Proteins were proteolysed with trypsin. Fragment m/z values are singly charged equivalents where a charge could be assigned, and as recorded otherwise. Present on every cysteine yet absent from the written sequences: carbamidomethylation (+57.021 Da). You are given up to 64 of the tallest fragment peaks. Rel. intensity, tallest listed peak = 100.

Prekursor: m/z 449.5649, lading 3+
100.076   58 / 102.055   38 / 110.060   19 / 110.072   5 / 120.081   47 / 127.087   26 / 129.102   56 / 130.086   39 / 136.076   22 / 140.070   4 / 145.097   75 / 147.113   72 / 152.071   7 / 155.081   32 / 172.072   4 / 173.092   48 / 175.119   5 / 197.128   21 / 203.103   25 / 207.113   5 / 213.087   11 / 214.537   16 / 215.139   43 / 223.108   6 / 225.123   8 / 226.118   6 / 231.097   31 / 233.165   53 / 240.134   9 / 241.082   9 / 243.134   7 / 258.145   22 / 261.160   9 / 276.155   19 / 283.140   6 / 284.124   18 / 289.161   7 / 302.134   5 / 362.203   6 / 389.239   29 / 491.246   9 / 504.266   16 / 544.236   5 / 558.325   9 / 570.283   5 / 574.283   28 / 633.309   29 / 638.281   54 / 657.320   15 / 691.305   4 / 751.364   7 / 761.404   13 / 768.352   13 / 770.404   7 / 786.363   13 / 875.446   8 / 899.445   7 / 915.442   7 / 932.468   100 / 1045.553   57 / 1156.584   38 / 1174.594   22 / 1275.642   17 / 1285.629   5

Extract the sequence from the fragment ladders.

The precursor sits at m/z 449.5649 with charge 3+, so the neutral mass is 1345.673 Da.

y ladder, starting at 19.018 for water plus a proton, read from the C-terminus:
y1 147.113: +128.095 = K
y2 276.155: +129.042 = E
y3 389.239: +113.084 = L/I
y4 504.266: +115.027 = D
y5 633.309: +129.043 = E
y6 761.404: +128.095 = K
y7 875.446: +114.042 = N
y8 932.468: +57.022 = G
y9 1045.553: +113.085 = L/I
y10 1174.594: +129.041 = E
y11 1275.642: +101.048 = T
Subtracting the last y ion from MH+: 71.04 = A

The b ions, taken from the N-terminus, build up from a proton (1.007):
b2 173.092: +172.085 = a gap (could be A + T, in either order)
b3 302.134: +129.042 = E

With a calculated mass of 1345.673 Da, ATEIGNKEDIEK is the matched peptide. The steps do not tell L from I, so the letters chosen there are not shown by the ladders.

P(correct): 99%
Labelled peaks:
147.113 y1 +K
276.155 y2 +E
389.239 y3 +I
504.266 y4 +D
633.309 y5 +E
761.404 y6 +K
875.446 y7 +N
932.468 y8 +G
1045.553 y9 +I
1174.594 y10 +E
1275.642 y11 +T
173.092 b2 +AT
302.134 b3 +E
129.102 y1-H2O
130.086 y1-NH3
258.145 y2-H2O
915.442 y8-NH3
1156.584 y10-H2O
155.081 b2-H2O
284.124 b3-H2O
145.097 a2
172.072 int. GN
203.103 int. TE-CO
213.087 int. TE-H2O
215.139 int. EI-CO
225.123 int. EI-H2O
231.097 int. TE
243.134 int. EI
102.055 immonium E